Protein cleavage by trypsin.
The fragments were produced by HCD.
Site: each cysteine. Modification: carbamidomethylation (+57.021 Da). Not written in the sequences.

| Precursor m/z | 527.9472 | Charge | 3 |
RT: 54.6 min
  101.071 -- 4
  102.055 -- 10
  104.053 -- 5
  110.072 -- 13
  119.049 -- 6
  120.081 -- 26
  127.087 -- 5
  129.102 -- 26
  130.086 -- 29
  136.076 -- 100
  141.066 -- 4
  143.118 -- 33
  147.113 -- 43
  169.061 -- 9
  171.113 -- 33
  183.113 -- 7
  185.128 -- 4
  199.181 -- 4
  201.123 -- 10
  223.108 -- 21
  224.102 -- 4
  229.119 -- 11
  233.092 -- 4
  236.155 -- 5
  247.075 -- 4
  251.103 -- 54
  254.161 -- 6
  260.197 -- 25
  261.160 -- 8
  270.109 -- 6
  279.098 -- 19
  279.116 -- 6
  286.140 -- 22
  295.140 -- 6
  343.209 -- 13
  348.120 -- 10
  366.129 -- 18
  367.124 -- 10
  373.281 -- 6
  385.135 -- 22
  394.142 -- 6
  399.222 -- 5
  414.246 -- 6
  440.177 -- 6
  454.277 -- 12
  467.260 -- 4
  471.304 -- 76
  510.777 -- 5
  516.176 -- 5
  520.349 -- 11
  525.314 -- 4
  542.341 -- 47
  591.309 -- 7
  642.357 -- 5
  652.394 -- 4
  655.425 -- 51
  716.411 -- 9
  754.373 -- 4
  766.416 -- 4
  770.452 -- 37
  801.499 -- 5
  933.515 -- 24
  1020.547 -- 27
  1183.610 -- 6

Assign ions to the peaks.
y1 147.113
y4 471.304
y4++ 236.155
y5 542.341
y6 655.425
y7 770.452
y8 933.515
y8++ 467.260
y9 1020.547
y9++ 510.777
y10 1183.610
b2 171.113
b4 399.222
y1-H2O 129.102
y1-NH3 130.086
y2-NH3 201.123
y4-NH3 454.277
y5-NH3 525.314
a2 143.118
int(LA) 185.128
int(YS-CO) 223.108
int(LD) 229.119
int(YS-H2O) 233.092
int(YS) 251.103
int(PR) 254.161
int(DY) 279.098
int(GLD) 286.140
int(DYS-H2O) 348.120
int(DYS) 366.129
immonium Y 136.076

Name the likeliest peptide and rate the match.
{"LGLDYSYDLAPRAK": "near certain, 99%"}

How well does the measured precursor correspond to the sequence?
With a calculated m/z of 527.9472, the error comes to -0.1 ppm.

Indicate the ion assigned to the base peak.
The ion observed at m/z 136.076 is immonium Y. It represents the immonium ion of tyrosine.